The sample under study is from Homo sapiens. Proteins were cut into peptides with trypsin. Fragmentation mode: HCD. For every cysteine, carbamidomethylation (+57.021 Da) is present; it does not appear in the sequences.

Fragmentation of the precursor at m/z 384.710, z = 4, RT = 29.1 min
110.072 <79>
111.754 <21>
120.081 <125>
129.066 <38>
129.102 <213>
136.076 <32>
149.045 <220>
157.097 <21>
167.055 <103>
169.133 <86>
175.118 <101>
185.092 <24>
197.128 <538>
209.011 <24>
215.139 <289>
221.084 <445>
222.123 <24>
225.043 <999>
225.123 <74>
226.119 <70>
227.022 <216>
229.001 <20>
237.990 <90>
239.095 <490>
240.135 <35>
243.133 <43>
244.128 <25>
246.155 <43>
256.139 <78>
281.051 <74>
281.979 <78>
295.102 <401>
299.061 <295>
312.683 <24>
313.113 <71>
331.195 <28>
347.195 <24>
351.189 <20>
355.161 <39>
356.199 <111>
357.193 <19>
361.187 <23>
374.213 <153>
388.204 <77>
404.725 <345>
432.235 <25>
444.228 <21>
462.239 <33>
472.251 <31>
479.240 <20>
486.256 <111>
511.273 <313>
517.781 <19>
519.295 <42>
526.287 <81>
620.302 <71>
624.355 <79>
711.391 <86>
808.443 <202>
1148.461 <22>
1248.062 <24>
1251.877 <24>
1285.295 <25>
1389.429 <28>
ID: [Acetyl]-SILEKDPSIHQAR
Assignment confidence: very high
Modifications: acetylation on the N-terminus; Explained intensity: 32%; Bonds covered: 10 of 12
Labelled peaks:
404.725  y7^2
511.273  y4
215.139  a2
808.443  y7
374.213  y3
356.199  y6^2
486.256  LEKD internal
175.118  y1
711.391  y6
526.287  y9^2
110.072  imm. H
624.355  y5
256.139  y4^2
388.204  b10^3
225.123  b2-H2O
246.155  y2
243.133  b2
462.239  y8^2
312.683  y5^2
347.195  y6-H2O^2
351.189  y9^3
517.781  y9-NH3^2
357.193  y3-NH3